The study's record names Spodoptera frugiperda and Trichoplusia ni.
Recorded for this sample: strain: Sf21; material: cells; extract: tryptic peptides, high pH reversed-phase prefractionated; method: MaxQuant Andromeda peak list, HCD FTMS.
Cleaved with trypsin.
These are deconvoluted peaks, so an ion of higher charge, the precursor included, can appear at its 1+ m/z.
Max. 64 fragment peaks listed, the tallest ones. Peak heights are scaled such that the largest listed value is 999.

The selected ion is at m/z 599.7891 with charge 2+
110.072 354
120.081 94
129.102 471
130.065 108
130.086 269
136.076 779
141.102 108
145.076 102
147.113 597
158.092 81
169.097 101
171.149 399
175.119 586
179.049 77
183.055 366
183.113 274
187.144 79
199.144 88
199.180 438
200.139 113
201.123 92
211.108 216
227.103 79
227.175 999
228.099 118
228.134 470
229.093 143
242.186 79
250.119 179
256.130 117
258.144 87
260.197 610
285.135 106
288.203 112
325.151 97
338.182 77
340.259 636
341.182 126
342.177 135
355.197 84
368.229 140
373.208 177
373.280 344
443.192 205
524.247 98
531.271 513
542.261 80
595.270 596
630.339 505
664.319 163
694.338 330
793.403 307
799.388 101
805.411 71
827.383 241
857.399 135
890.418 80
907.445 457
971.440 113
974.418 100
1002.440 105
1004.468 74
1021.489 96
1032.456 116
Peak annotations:
175.119 y1
288.203 y2
595.270 y4
694.338 y5
857.399 y6
971.440 y7
228.134 b2
342.177 b3
158.092 y1-NH3
531.271 y4-CH4SO
630.339 y5-CH4SO
793.403 y6-CH4SO
907.445 y7-CH4SO
1021.489 y8-CH4SO
211.108 b2-NH3
325.151 b3-NH3
200.139 a2
136.076 immonium Y
Best candidate: LNNYVC[+57.0215]M[+15.9949]IR
Confidence: firm
Explained intensity: 37%
Measured neutral mass: 1197.564 Da
Order not fixed by the main ion series: L1-N2, C6-M7